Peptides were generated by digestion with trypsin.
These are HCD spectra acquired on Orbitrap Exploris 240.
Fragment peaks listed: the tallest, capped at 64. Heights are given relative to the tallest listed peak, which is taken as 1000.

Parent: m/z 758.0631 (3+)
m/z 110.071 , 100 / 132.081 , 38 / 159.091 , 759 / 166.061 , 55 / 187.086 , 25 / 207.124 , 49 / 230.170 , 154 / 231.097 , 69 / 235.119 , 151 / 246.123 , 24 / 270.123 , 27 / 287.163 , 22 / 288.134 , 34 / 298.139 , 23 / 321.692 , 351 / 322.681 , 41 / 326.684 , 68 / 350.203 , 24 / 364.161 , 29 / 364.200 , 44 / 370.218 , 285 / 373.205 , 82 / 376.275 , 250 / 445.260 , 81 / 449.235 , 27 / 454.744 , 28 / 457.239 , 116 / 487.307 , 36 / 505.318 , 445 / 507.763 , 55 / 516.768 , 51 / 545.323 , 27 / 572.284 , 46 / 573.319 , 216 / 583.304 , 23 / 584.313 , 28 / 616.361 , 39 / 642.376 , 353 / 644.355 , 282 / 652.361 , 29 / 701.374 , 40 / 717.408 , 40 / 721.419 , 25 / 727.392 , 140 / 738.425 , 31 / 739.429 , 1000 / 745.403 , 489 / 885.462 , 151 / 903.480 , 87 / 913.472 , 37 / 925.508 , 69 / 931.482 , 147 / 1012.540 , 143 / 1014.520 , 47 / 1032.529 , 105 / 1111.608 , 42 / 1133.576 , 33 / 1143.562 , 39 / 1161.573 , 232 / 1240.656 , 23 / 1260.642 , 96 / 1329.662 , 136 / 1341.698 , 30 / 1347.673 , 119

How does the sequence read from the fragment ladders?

For the precursor at m/z 758.0631 in charge state 3+, the neutral mass is 2271.167 Da.

y series | from C-terminus | start H2O + H+ (19.018):
y1 376.275: +357.257 = K(+229.16)
y2 505.318: +129.043 = E
y3 642.376: +137.058 = H
y4 739.429: +97.053 = P
y5 925.508: +186.079 = W
y6 1012.540: +87.032 = S
y7 1111.608: +99.068 = V
y8 1240.656: +129.048 = E
y9 1341.698: +101.042 = T
Going from the last y ion to the whole peptide (MH+): 930.48 = a gap that this step does not resolve

Beginning at a proton (1.007), read the b ions from the N-terminus:
b(n) 445.260: +444.253 = a gap that could be N + T, or Q + S, after taking off the terminal +229.16
b(n) 573.319: +128.059 = Q
b(n) 644.355: +71.036 = A
b(n) 745.403: +101.048 = T
b(n) 931.482: +186.079 = W
b(n) 1032.529: +101.047 = T
b(n) 1161.573: +129.044 = E
b(n) 1260.642: +99.069 = V
b(n) 1347.673: +87.031 = S

What the steps support is [444.253 Da]QATWTEVSWPHEK(tmt); they leave the rest open.

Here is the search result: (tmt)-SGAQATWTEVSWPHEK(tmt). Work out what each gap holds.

(tmt)-SGA accounts for the 444.253 gap (calc. 444.254).
Calculated mass 2271.169 Da; observed 2271.167 Da.

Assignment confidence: almost certain, 99%
Peak annotations: y1 = 376.28, y2 = 505.32, y3 = 642.38, y3^2 = 321.69, y4 = 739.43, y4^2 = 370.22, y5 = 925.51, y6 = 1012.54, y7 = 1111.61, y8 = 1240.66, y9 = 1341.70, b3 = 445.26, b4 = 573.32, b5 = 644.36, b6 = 745.40, b7 = 931.48, b8 = 1032.53, b9 = 1161.57, b10 = 1260.64, b11 = 1347.67, y2-H2O = 487.31, y4-H2O = 721.42, y5-NH3^2 = 454.74, b6-H2O = 727.39, b7-H2O = 913.47, b8-H2O = 1014.52, b9-H2O = 1143.56, b11-H2O = 1329.66, a4 = 545.32, a5 = 616.36, a6 = 717.41, a9 = 1133.58, int. PH-CO = 207.12, int. TE = 231.10, int. PH = 235.12, int. TW-H2O = 270.12, int. TW = 288.13, int. PHE = 364.16, H immonium = 110.07, W immonium = 159.09, intact tag = 230.17